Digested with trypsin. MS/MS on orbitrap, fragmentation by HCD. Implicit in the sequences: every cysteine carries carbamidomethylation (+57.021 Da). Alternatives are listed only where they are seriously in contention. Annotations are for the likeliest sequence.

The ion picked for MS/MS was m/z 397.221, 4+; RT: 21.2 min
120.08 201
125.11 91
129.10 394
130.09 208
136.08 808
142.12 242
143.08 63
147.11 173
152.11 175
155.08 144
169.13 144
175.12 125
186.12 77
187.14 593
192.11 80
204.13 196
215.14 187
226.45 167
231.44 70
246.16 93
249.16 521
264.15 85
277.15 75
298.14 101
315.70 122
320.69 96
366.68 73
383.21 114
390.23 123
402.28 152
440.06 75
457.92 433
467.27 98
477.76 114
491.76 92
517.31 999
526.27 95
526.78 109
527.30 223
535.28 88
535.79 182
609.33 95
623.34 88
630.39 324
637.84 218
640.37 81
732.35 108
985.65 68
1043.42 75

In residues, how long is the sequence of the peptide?
It has 15 residues.

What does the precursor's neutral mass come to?
1584.855 Da. Working: subtract the proton mass 1.00728 from the m/z, then multiply by 4.

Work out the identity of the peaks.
{"147.11": "y(1) +K", "204.13": "y(2) +G", "152.11": "y(3)++ +V", "390.23": "y(4) +S", "527.30": "y(5) +H", "264.15": "y(5)++", "640.37": "y(6) +I", "320.69": "y(6)++", "467.27": "y(9)++ +GVH", "535.79": "y(10)++ +H", "609.33": "y(11)++ +F", "637.84": "y(12)++ +G", "457.92": "y(13)+++ +P", "215.14": "b(2) +LT", "129.10": "y(1)-H2O", "130.09": "y(1)-NH3", "186.12": "y(2)-H2O", "187.14": "a(2)", "120.08": "imm F"}

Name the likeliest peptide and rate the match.
LTPGFHGVHIHSVGK
P(correct): 0.99
Other candidates: nothing close

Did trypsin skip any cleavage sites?
None present.

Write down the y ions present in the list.
y1, y2, y3, y4, y5, y6, y9, y10, y11, y12 and y13.

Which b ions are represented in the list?
b2.